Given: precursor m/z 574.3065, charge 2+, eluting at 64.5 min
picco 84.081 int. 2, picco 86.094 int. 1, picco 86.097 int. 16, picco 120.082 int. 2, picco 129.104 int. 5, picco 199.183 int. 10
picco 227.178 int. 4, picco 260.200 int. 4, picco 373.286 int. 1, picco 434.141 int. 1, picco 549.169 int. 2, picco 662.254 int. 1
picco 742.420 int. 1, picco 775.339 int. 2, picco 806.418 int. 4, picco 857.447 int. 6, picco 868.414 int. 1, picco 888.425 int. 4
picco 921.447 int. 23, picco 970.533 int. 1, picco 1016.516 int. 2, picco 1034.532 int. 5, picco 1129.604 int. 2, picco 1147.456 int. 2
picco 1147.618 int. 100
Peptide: LLDGNM(+15.99)DIKL 85%; LLDGDM(+15.99)NIKI 15%
Mods: oxidation on M6
Elemental formula: C49H86N12O17S
Calculated mass: 1146.5955 Da
Precursor mass error: +2.6 ppm
Intensity explained: 92%
Bonds covered: 6 of 9
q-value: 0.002
Protein match: Serine/threonine-protein kinase SIK1 (SIK1, P57059)
Measured neutral mass: 1146.598 Da
Ions assigned under the best match: {"imm. K-NH3": 84.08, "imm. L/I": 86.10, "a(2)": 199.18, "b(2)": 227.18, "y(2)": 260.20, "y(3)": 373.29, "internal-DGNM(+15.99)": 434.14, "y(7)-CH4SO": 742.42, "b(7)": 775.34, "y(7)": 806.42, "y(8)-CH4SO": 857.45, "b(8)": 888.43, "y(8)": 921.45, "y(9)-CH4SO": 970.53, "b(9)": 1016.52, "y(9)": 1034.53, "prec": 1147.62}

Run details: In terms of species, the sample is from Homo sapiens. Sample details: run type: fraction series; strain: SK-N-MC expressing HLA-A*02:01; material: cells; health: Ewing sarcoma; treatment: untreated; extract: HLA class I peptides (bb7.2 immunoprecipitation); fraction: 7. These are peptides measured without any protease digest. MS instrument: Orbitrap Fusion.